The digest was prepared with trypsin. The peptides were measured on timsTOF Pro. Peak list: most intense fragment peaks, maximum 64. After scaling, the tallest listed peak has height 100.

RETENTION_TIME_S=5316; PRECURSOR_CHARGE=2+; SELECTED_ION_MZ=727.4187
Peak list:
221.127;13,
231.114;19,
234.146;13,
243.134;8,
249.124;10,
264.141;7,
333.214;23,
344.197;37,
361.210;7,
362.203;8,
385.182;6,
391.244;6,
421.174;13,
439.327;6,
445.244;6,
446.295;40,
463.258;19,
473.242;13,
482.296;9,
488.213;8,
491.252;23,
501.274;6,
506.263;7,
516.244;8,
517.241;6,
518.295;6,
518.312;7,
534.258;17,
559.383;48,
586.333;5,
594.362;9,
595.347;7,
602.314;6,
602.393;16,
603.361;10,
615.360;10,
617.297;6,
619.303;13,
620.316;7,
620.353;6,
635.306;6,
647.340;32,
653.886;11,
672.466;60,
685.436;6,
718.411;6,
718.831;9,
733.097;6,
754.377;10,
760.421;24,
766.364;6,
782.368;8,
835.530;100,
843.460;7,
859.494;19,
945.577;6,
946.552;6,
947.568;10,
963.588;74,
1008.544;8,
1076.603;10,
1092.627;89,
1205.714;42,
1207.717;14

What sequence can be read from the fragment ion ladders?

The neutral mass calculated from the precursor m/z 727.4187 and charge 2+ is 1452.823 Da.

We read the y series from the C-terminus, starting from water plus a proton (19.018):
y2 234.146: +215.128 = maybe K + S; order not shown
y3 333.214: +99.068 = V
y4 446.295: +113.081 = L/I
y5 559.383: +113.088 = L/I
y6 672.466: +113.083 = L/I
y7 835.530: +163.064 = Y
y8 963.588: +128.058 = Q
y9 1092.627: +129.039 = E
y10 1205.714: +113.087 = L/I
What remains between the final y ion and the whole peptide (MH+)? 248.12 = maybe F + T; order not shown

b series, reading in from the N-terminus, initial value a proton (1.007):
b2 249.124: +248.117 = maybe F + T; order not shown
b3 362.203: +113.079 = L/I
b4 491.252: +129.049 = E
b5 619.303: +128.051 = Q
b6 782.368: +163.065 = Y
b8 1008.544: +226.176 = tentatively L/I + L/I

That gives [248.117]LEQYLLLV[215.128]; these steps do not settle the rest. Each L may be isoleucine.

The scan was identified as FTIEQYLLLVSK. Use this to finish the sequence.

FT weighs 248.116, for the gap of 248.117.
SK weighs 215.127, for the gap of 215.128.
The whole peptide comes to 1452.823 Da, against 1452.823 measured.

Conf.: 99%
Ions assigned:
221.13	a2
231.11	b2-H2O
234.15	y2
243.13	internal-IE
249.12	b2
333.21	y3
344.20	b3-H2O
362.20	b3
421.17	internal-EQY
439.33	internal-LLLV
446.30	y4
463.26	a4
473.24	b4-H2O
482.30	y8^2
491.25	b4
518.30	internal-QYLL
534.26	internal-IEQY
559.38	y5
594.36	y10-H2O^2
603.36	y10^2
619.30	b5
653.89	y11^2
672.47	y6
718.41	prec-H2O^2
754.38	a6
782.37	b6
835.53	y7
945.58	y8-H2O
946.55	y8-NH3
963.59	y8
1008.54	b8
1092.63	y9
1205.71	y10